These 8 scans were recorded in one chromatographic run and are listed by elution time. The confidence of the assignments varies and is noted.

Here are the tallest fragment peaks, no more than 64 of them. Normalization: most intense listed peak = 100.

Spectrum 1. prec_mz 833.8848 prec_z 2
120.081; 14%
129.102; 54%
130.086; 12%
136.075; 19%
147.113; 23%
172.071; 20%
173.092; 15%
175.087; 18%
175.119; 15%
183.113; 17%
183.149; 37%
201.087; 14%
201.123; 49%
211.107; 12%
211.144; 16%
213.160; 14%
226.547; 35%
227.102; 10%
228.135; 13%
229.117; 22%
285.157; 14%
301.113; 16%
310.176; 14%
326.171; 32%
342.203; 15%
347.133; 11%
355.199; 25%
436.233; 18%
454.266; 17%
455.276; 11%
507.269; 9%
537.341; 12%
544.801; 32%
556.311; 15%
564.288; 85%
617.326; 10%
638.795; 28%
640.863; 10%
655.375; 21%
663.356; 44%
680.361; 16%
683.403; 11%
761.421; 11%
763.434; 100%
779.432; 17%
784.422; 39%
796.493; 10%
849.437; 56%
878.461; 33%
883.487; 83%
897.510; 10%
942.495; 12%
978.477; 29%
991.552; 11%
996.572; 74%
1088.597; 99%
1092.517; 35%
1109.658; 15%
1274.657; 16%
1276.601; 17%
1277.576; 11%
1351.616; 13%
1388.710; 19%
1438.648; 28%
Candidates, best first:
1. EVSGW(ox)NEWVGAFNR: 0.75
Marked peaks:
120.081; 14% [imm F]
129.102; 54% [?]
130.086; 12% [?]
136.075; 19% [?]
147.113; 23% [?]
172.071; 20% [?]
173.092; 15% [?]
175.087; 18% [?]
175.119; 15% [y1]
183.113; 17% [?]
183.149; 37% [?]
201.087; 14% [?]
201.123; 49% [a2]
211.107; 12% [b2-H2O]
211.144; 16% [?]
213.160; 14% [?]
226.547; 35% [?]
227.102; 10% [?]
228.135; 13% [int VGA]
229.117; 22% [b2]
285.157; 14% [?]
301.113; 16% [?]
310.176; 14% [?]
326.171; 32% [?]
342.203; 15% [?]
347.133; 11% [int SGW(ox)]
355.199; 25% [?]
436.233; 18% [y3]
454.266; 17% [?]
455.276; 11% [?]
507.269; 9% [y4]
537.341; 12% [?]
544.801; 32% [?]
556.311; 15% [?]
564.288; 85% [y5]
617.326; 10% [?]
638.795; 28% [y10-H2O^2]
640.863; 10% [?]
655.375; 21% [?]
663.356; 44% [y6]
680.361; 16% [?]
683.403; 11% [?]
761.421; 11% [?]
763.434; 100% [?]
779.432; 17% [?]
784.422; 39% [?]
796.493; 10% [?]
849.437; 56% [y7]
878.461; 33% [?]
883.487; 83% [?]
897.510; 10% [?]
942.495; 12% [?]
978.477; 29% [y8]
991.552; 11% [?]
996.572; 74% [?]
1088.597; 99% [?]
1092.517; 35% [y9]
1109.658; 15% [?]
1274.657; 16% [?]
1276.601; 17% [?]
1277.576; 11% [y10-NH3]
1351.616; 13% [y11]
1388.710; 19% [?]
1438.648; 28% [y12]

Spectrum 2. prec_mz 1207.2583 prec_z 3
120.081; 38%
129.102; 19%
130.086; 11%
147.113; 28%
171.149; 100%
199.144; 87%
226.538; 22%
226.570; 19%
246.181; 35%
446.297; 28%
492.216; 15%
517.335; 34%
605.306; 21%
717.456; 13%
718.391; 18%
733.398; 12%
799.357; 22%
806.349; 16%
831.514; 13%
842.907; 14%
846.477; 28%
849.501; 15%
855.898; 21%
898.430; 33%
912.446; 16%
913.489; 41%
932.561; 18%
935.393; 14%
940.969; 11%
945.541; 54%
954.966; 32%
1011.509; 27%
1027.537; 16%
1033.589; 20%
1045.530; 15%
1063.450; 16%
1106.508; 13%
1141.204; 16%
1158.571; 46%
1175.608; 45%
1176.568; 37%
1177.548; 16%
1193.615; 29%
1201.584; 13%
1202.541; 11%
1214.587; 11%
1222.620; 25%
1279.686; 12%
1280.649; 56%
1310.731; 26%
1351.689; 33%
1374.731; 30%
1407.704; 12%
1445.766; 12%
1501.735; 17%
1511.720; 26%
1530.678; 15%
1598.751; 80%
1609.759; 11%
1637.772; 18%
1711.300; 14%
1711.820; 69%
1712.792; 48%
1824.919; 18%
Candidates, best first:
1. VVFGC(cam)NEEQLKPEHQIISC(cam)ASC(cam)TTNSIASIVK: 0.99
Elemental formula: C153H251N43O52S3 | Precursor mass error: +1.4 ppm | Bonds covered: 21 of 31 | From protein: Glyceraldehyde-3-phosphate dehydrogenase (Ferpe_0274, H9UA72) | Location: 129-160
Marked peaks:
120.081; 38% [imm F]
129.102; 19% [y1-H2O]
130.086; 11% [y1-NH3]
147.113; 28% [y1]
171.149; 100% [a2]
199.144; 87% [b2]
226.538; 22% [?]
226.570; 19% [?]
246.181; 35% [y2]
446.297; 28% [y4]
492.216; 15% [?]
517.335; 34% [y5]
605.306; 21% [int PEHQI]
717.456; 13% [y7]
718.391; 18% [int PEHQII]
733.398; 12% [?]
799.357; 22% [?]
806.349; 16% [b7]
831.514; 13% [?]
842.907; 14% [?]
846.477; 28% [?]
849.501; 15% [?]
855.898; 21% [?]
898.430; 33% [b15^2]
912.446; 16% [?]
913.489; 41% [?]
932.561; 18% [?]
935.393; 14% [b8]
940.969; 11% [?]
945.541; 54% [?]
954.966; 32% [b16^2]
1011.509; 27% [b17^2]
1027.537; 16% [?]
1033.589; 20% [y10]
1045.530; 15% [y19^2]
1063.450; 16% [b9]
1106.508; 13% [?]
1141.204; 16% [y30^3]
1158.571; 46% [y21^2]
1175.608; 45% [y11-H2O]
1176.568; 37% [?]
1177.548; 16% [?]
1193.615; 29% [y11]
1201.584; 13% [prec-NH3^3]
1202.541; 11% [?]
1214.587; 11% [?]
1222.620; 25% [y22^2]
1279.686; 12% [?]
1280.649; 56% [y12]
1310.731; 26% [?]
1351.689; 33% [y13]
1374.731; 30% [?]
1407.704; 12% [y25^2]
1445.766; 12% [?]
1501.735; 17% [?]
1511.720; 26% [y14]
1530.678; 15% [?]
1598.751; 80% [y15]
1609.759; 11% [?]
1637.772; 18% [y29^2]
1711.300; 14% [y30^2]
1711.820; 69% [y16]
1712.792; 48% [?]
1824.919; 18% [y17]

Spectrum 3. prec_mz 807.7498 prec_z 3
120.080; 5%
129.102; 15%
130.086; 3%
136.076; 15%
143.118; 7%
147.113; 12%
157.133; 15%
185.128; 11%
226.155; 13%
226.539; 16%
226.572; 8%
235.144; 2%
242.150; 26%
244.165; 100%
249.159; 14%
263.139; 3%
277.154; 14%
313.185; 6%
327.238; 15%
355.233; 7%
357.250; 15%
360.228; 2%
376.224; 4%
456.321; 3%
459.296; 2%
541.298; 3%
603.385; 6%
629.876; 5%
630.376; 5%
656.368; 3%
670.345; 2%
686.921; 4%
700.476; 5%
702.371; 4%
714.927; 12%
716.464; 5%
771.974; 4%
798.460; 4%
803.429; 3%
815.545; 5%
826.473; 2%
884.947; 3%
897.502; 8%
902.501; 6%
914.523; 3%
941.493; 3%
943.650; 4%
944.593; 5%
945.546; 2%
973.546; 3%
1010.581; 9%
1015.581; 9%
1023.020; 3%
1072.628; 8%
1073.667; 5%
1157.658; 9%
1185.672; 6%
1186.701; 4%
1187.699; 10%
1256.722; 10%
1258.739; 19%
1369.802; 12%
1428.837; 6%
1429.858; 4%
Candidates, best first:
1. YLVYLLNNTGEKFYPEESLK with an M+1 precursor: 0.85
Elemental formula: C114H170N24O34 | Bonds covered: 6 of 19 | From protein: Micrococcal nuclease-like nuclease (Ferpe_1997, H9UEV2) | Location: 324-343
Marked peaks:
120.080; 5% [imm F]
129.102; 15% [y1-H2O]
130.086; 3% [y1-NH3]
136.076; 15% [imm Y]
143.118; 7% [?]
147.113; 12% [y1]
157.133; 15% [?]
185.128; 11% [?]
226.155; 13% [?]
226.539; 16% [?]
226.572; 8% [?]
235.144; 2% [?]
242.150; 26% [?]
244.165; 100% [?]
249.159; 14% [a2]
263.139; 3% [?]
277.154; 14% [b2]
313.185; 6% [?]
327.238; 15% [?]
355.233; 7% [?]
357.250; 15% [?]
360.228; 2% [?]
376.224; 4% [b3]
456.321; 3% [?]
459.296; 2% [?]
541.298; 3% [?]
603.385; 6% [?]
629.876; 5% [?]
630.376; 5% [?]
656.368; 3% [?]
670.345; 2% [?]
686.921; 4% [?]
700.476; 5% [?]
702.371; 4% [y6]
714.927; 12% [?]
716.464; 5% [?]
771.974; 4% [?]
798.460; 4% [?]
803.429; 3% [?]
815.545; 5% [?]
826.473; 2% [?]
884.947; 3% [y15^2]
897.502; 8% [?]
902.501; 6% [?]
914.523; 3% [?]
941.493; 3% [y16^2]
943.650; 4% [?]
944.593; 5% [?]
945.546; 2% [?]
973.546; 3% [?]
1010.581; 9% [?]
1015.581; 9% [?]
1023.020; 3% [y17^2]
1072.628; 8% [?]
1073.667; 5% [?]
1157.658; 9% [?]
1185.672; 6% [?]
1186.701; 4% [?]
1187.699; 10% [?]
1256.722; 10% [?]
1258.739; 19% [?]
1369.802; 12% [?]
1428.837; 6% [?]
1429.858; 4% [?]

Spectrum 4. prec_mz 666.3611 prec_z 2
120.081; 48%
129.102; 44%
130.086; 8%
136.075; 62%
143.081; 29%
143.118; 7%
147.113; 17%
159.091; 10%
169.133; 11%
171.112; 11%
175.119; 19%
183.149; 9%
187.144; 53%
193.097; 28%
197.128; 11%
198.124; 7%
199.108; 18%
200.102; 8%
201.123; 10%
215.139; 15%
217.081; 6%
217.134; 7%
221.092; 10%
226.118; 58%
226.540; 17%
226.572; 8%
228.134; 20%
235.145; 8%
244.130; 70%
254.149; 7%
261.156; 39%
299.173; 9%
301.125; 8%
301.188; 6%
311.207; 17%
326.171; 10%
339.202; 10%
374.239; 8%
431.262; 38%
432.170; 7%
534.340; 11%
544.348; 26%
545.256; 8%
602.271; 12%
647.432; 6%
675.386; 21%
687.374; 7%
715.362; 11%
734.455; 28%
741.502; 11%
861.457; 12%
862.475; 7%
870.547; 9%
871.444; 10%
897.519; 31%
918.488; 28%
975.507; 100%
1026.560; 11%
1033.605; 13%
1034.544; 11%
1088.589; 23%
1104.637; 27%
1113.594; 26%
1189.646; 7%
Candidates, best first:
1. AATLGGWMLGINK: 0.99
Elemental formula: C60H98N16O16S | Precursor mass error: +0.7 ppm | Bonds covered: 11 of 12 | From protein: Carbohydrate ABC transporter substrate-binding protein, CUT1 family (Ferpe_0504, H9UAU9) | Location: 295-307
Marked peaks:
120.081; 48% [?]
129.102; 44% [y1-H2O]
130.086; 8% [y1-NH3]
136.075; 62% [?]
143.081; 29% [b2]
143.118; 7% [int LG-CO]
147.113; 17% [y1]
159.091; 10% [imm W]
169.133; 11% [?]
171.112; 11% [int LG]
175.119; 19% [?]
183.149; 9% [?]
187.144; 53% [int TL-CO]
193.097; 28% [?]
197.128; 11% [int TL-H2O]
198.124; 7% [?]
199.108; 18% [?]
200.102; 8% [?]
201.123; 10% [?]
215.139; 15% [int TL]
217.081; 6% [?]
217.134; 7% [?]
221.092; 10% [?]
226.118; 58% [b3-H2O]
226.540; 17% [?]
226.572; 8% [?]
228.134; 20% [int IN]
235.145; 8% [?]
244.130; 70% [b3]
254.149; 7% [?]
261.156; 39% [y2]
299.173; 9% [?]
301.125; 8% [?]
301.188; 6% [?]
311.207; 17% [?]
326.171; 10% [?]
339.202; 10% [b4-H2O]
374.239; 8% [y3]
431.262; 38% [y4]
432.170; 7% [int GGWM]
534.340; 11% [?]
544.348; 26% [y5]
545.256; 8% [?]
602.271; 12% [?]
647.432; 6% [?]
675.386; 21% [y6]
687.374; 7% [?]
715.362; 11% [?]
734.455; 28% [?]
741.502; 11% [?]
861.457; 12% [y7]
862.475; 7% [?]
870.547; 9% [?]
871.444; 10% [?]
897.519; 31% [?]
918.488; 28% [y8]
975.507; 100% [y9]
1026.560; 11% [?]
1033.605; 13% [?]
1034.544; 11% [?]
1088.589; 23% [y10]
1104.637; 27% [?]
1113.594; 26% [?]
1189.646; 7% [y11]

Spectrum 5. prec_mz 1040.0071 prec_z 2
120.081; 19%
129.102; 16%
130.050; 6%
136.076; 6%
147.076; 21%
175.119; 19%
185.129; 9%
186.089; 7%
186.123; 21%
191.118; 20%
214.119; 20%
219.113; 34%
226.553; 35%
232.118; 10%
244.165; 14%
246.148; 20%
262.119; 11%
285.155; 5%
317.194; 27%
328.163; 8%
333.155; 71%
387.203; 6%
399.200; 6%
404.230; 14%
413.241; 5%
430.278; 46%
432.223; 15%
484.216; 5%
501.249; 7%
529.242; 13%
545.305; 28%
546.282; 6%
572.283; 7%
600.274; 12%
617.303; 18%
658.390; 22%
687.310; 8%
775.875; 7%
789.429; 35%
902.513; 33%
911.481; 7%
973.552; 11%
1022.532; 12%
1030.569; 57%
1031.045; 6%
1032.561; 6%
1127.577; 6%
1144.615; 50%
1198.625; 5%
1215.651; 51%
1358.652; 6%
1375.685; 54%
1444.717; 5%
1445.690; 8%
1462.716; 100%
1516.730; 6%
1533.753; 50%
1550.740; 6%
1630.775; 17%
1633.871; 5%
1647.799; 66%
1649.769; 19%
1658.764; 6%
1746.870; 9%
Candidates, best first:
1. AFNVNASC(cam)ANGALMLDIAAR: 0.99
Elemental formula: C87H143N27O28S2 | Precursor mass error: -2.0 ppm | Bonds covered: 17 of 19 | From protein: 3-oxoacyl-(Acyl-carrier-protein) synthase III (Ferpe_0636, H9UB72) | Location: 109-128
Marked peaks:
120.081; 19% [imm F]
129.102; 16% [?]
130.050; 6% [?]
136.076; 6% [?]
147.076; 21% [?]
175.119; 19% [y1]
185.129; 9% [int AL]
186.089; 7% [int NA]
186.123; 21% [int NV-CO]
191.118; 20% [a2]
214.119; 20% [int NV]
219.113; 34% [b2]
226.553; 35% [?]
232.118; 10% [?]
244.165; 14% [?]
246.148; 20% [?]
262.119; 11% [int FN]
285.155; 5% [int VNA]
317.194; 27% [y3]
328.163; 8% [int NVN]
333.155; 71% [b3]
387.203; 6% [?]
399.200; 6% [int NVNA]
404.230; 14% [a4]
413.241; 5% [int LDIA]
430.278; 46% [y4]
432.223; 15% [b4]
484.216; 5% [?]
501.249; 7% [?]
529.242; 13% [b5-NH3]
545.305; 28% [y5]
546.282; 6% [?]
572.283; 7% [?]
600.274; 12% [b6-NH3]
617.303; 18% [b6]
658.390; 22% [y6]
687.310; 8% [b7-NH3]
775.875; 7% [?]
789.429; 35% [y7]
902.513; 33% [y8]
911.481; 7% [?]
973.552; 11% [y9]
1022.532; 12% [?]
1030.569; 57% [y10]
1031.045; 6% [?]
1032.561; 6% [?]
1127.577; 6% [?]
1144.615; 50% [y11]
1198.625; 5% [y12-NH3]
1215.651; 51% [y12]
1358.652; 6% [y13-NH3]
1375.685; 54% [y13]
1444.717; 5% [y14-H2O]
1445.690; 8% [y14-NH3]
1462.716; 100% [y14]
1516.730; 6% [?]
1533.753; 50% [y15]
1550.740; 6% [?]
1630.775; 17% [y16-NH3]
1633.871; 5% [?]
1647.799; 66% [y16]
1649.769; 19% [?]
1658.764; 6% [?]
1746.870; 9% [y17]

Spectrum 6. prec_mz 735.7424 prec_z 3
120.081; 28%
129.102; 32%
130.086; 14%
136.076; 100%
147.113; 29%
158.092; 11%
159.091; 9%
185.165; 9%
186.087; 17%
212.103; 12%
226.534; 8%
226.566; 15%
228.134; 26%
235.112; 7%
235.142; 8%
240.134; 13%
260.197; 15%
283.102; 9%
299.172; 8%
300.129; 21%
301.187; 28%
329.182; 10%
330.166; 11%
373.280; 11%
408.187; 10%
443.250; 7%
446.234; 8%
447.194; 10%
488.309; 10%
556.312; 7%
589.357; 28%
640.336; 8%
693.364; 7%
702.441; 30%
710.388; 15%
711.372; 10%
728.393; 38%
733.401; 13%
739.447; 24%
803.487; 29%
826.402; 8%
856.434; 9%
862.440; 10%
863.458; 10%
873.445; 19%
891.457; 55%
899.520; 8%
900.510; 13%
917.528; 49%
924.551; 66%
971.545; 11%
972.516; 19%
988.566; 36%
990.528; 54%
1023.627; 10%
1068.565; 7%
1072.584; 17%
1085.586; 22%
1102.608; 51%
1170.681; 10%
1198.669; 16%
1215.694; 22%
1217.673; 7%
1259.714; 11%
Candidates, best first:
1. EKANLTAYVLNANTLTDIIK: 0.99
Elemental formula: C98H165N25O32 | Precursor mass error: +0.1 ppm | Bonds covered: 15 of 19 | From protein: ABC-type Fe3+-hydroxamate transport system, periplasmic component (Ferpe_0795, H9UBL8) | Location: 116-135
Marked peaks:
120.081; 28% [?]
129.102; 32% [y1-H2O]
130.086; 14% [y1-NH3]
136.076; 100% [imm Y]
147.113; 29% [y1]
158.092; 11% [int AN-CO]
159.091; 9% [?]
185.165; 9% [?]
186.087; 17% [int AN]
212.103; 12% [?]
226.534; 8% [?]
226.566; 15% [?]
228.134; 26% [int NL]
235.112; 7% [?]
235.142; 8% [?]
240.134; 13% [b2-H2O]
260.197; 15% [y2]
283.102; 9% [?]
299.172; 8% [int ANL]
300.129; 21% [int NAN]
301.187; 28% [a3]
329.182; 10% [b3]
330.166; 11% [int LTD]
373.280; 11% [y3]
408.187; 10% [?]
443.250; 7% [int LTDI]
446.234; 8% [b8^2]
447.194; 10% [?]
488.309; 10% [y4]
556.312; 7% [b5]
589.357; 28% [y5]
640.336; 8% [b6-NH3]
693.364; 7% [b13-NH3^2]
702.441; 30% [y6]
710.388; 15% [b7-H2O]
711.372; 10% [b7-NH3]
728.393; 38% [b7]
733.401; 13% [?]
739.447; 24% [?]
803.487; 29% [y7]
826.402; 8% [?]
856.434; 9% [?]
862.440; 10% [?]
863.458; 10% [a8]
873.445; 19% [b8-H2O]
891.457; 55% [b8]
899.520; 8% [y8-H2O]
900.510; 13% [y8-NH3]
917.528; 49% [y8]
924.551; 66% [?]
971.545; 11% [y9-NH3]
972.516; 19% [b9-H2O]
988.566; 36% [y9]
990.528; 54% [b9]
1023.627; 10% [?]
1068.565; 7% [?]
1072.584; 17% [?]
1085.586; 22% [b10-H2O]
1102.608; 51% [y10]
1170.681; 10% [?]
1198.669; 16% [y11-NH3]
1215.694; 22% [y11]
1217.673; 7% [?]
1259.714; 11% [?]

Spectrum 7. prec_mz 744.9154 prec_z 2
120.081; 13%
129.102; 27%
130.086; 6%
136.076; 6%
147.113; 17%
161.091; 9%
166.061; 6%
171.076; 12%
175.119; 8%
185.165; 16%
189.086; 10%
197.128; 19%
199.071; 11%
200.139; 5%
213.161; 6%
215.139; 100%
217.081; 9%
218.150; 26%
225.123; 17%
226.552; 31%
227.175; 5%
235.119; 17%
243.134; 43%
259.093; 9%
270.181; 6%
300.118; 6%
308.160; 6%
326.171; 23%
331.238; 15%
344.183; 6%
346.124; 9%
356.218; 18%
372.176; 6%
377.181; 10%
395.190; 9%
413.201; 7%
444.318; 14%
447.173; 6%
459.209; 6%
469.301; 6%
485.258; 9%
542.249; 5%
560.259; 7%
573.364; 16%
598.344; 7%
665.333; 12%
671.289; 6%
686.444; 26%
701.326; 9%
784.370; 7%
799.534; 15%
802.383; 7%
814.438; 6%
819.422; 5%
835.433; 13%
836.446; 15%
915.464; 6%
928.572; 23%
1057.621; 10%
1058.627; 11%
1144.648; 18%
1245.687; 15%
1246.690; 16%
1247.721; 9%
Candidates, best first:
1. ELTSEEIIEIIAK with an M+1 precursor: 0.99
Elemental formula: C66H114N14O24 | Bonds covered: 11 of 12 | From protein: 2,3,4,5-tetrahydropyridine-2,6-dicarboxylate N-acetyltransferase (dapH, H9UAB1) | Location: 9-21
Marked peaks:
120.081; 13% [?]
129.102; 27% [y1-H2O]
130.086; 6% [y1-NH3]
136.076; 6% [?]
147.113; 17% [y1]
161.091; 9% [int TS-CO]
166.061; 6% [?]
171.076; 12% [int TS-H2O]
175.119; 8% [?]
185.165; 16% [?]
189.086; 10% [int TS]
197.128; 19% [?]
199.071; 11% [int SE-H2O]
200.139; 5% [y2-H2O]
213.161; 6% [?]
215.139; 100% [a2]
217.081; 9% [int SE]
218.150; 26% [y2]
225.123; 17% [b2-H2O]
226.552; 31% [?]
227.175; 5% [int II]
235.119; 17% [?]
243.134; 43% [b2]
259.093; 9% [int EE]
270.181; 6% [?]
300.118; 6% [?]
308.160; 6% [?]
326.171; 23% [b3-H2O]
331.238; 15% [y3]
344.183; 6% [b3]
346.124; 9% [int SEE]
356.218; 18% [int EII]
372.176; 6% [int EEI]
377.181; 10% [?]
395.190; 9% [?]
413.201; 7% [b4-H2O]
444.318; 14% [y4]
447.173; 6% [int TSEE]
459.209; 6% [int SEEI]
469.301; 6% [int IIEI]
485.258; 9% [int EEII]
542.249; 5% [b5-H2O]
560.259; 7% [b5]
573.364; 16% [y5]
598.344; 7% [?]
665.333; 12% [?]
671.289; 6% [b6-H2O]
686.444; 26% [y6]
701.326; 9% [?]
784.370; 7% [b7-H2O]
799.534; 15% [y7]
802.383; 7% [b7]
814.438; 6% [?]
819.422; 5% [?]
835.433; 13% [?]
836.446; 15% [?]
915.464; 6% [b8]
928.572; 23% [y8]
1057.621; 10% [y9]
1058.627; 11% [y9 isotope]
1144.648; 18% [y10]
1245.687; 15% [y11]
1246.690; 16% [y11 isotope]
1247.721; 9% [?]

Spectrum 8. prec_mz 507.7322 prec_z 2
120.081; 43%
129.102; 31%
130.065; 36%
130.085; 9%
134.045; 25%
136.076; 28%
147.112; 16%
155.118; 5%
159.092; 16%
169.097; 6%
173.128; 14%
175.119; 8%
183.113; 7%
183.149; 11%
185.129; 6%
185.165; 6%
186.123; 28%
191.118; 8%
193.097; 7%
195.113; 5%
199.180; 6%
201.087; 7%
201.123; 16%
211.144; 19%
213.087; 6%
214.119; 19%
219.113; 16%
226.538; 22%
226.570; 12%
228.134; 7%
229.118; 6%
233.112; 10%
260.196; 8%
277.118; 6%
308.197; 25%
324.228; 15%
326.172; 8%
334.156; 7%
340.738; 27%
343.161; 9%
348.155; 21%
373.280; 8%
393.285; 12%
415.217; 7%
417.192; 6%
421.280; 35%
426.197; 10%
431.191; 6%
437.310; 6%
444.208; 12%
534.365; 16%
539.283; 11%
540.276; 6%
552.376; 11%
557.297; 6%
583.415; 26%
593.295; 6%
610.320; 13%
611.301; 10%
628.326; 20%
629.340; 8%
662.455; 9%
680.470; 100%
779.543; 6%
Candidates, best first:
1. FAEFWTVD: 0.50
Marked peaks:
120.081; 43% [imm F]
129.102; 31% [?]
130.065; 36% [?]
130.085; 9% [?]
134.045; 25% [y1]
136.076; 28% [?]
147.112; 16% [?]
155.118; 5% [?]
159.092; 16% [imm W]
169.097; 6% [?]
173.128; 14% [?]
175.119; 8% [?]
183.113; 7% [?]
183.149; 11% [?]
185.129; 6% [?]
185.165; 6% [?]
186.123; 28% [?]
191.118; 8% [a2]
193.097; 7% [?]
195.113; 5% [?]
199.180; 6% [?]
201.087; 7% [?]
201.123; 16% [?]
211.144; 19% [?]
213.087; 6% [?]
214.119; 19% [?]
219.113; 16% [b2]
226.538; 22% [?]
226.570; 12% [?]
228.134; 7% [?]
229.118; 6% [?]
233.112; 10% [y2]
260.196; 8% [?]
277.118; 6% [?]
308.197; 25% [?]
324.228; 15% [?]
326.172; 8% [?]
334.156; 7% [y3]
340.738; 27% [?]
343.161; 9% [?]
348.155; 21% [b3]
373.280; 8% [?]
393.285; 12% [?]
415.217; 7% [?]
417.192; 6% [?]
421.280; 35% [?]
426.197; 10% [?]
431.191; 6% [?]
437.310; 6% [?]
444.208; 12% [?]
534.365; 16% [?]
539.283; 11% [?]
540.276; 6% [?]
552.376; 11% [?]
557.297; 6% [?]
583.415; 26% [?]
593.295; 6% [?]
610.320; 13% [?]
611.301; 10% [?]
628.326; 20% [?]
629.340; 8% [?]
662.455; 9% [?]
680.470; 100% [?]
779.543; 6% [?]

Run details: Origin (species): Fervidobacterium pennivorans DSM 9078. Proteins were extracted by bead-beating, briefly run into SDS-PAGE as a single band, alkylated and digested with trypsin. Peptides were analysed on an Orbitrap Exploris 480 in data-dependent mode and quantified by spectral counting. Recorded for this sample: strain: DSM 9078; genome: CP003260. The proteins underwent trypsin digestion. Acquisition instrument: Orbitrap Exploris 480.